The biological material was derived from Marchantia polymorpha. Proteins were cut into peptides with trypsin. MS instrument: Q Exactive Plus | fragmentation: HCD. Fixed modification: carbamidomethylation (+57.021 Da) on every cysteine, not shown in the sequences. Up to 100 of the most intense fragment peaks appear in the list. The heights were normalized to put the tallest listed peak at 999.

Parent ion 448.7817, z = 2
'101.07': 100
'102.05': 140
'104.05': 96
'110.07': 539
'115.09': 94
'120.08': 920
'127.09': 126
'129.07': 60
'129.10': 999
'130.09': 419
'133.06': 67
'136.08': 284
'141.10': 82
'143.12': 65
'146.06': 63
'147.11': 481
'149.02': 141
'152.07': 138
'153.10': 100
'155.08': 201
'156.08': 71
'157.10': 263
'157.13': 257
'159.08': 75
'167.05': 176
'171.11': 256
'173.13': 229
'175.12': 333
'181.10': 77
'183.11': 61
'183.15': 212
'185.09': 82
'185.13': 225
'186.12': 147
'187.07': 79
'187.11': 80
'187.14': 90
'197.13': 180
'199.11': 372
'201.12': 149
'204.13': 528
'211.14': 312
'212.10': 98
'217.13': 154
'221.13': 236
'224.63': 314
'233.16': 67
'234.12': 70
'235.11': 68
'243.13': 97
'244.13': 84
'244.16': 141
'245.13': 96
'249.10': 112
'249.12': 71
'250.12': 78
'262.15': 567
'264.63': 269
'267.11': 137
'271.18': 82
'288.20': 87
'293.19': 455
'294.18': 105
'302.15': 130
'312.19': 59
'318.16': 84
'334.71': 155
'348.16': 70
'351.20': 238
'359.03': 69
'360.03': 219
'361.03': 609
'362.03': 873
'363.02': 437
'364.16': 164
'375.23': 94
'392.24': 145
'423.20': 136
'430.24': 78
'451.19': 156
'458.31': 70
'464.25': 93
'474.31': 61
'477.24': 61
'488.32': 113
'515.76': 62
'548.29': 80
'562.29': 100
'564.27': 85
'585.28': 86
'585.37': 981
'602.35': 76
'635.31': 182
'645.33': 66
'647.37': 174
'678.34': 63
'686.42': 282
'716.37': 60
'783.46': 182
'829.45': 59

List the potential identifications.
{"LPTPLISR": "99%"}

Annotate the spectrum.
175.12: y1, 183.15: a2, 211.14: b2, 245.13: y2-NH3, 262.15: y2, 293.19: y5²⁺, 294.18: b3-H2O, 312.19: b3, 334.71: y6-H2O²⁺, 375.23: y3, 392.24: y7²⁺, 488.32: y4, 585.37: y5, 686.42: y6

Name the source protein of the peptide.
PUM-HD domain-containing protein (Mp_7g16700, A0AAF6C0G2), residues 143 to 150 (shared; other genes: 1).

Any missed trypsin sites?
It has none.

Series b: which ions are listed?
b2 and b3.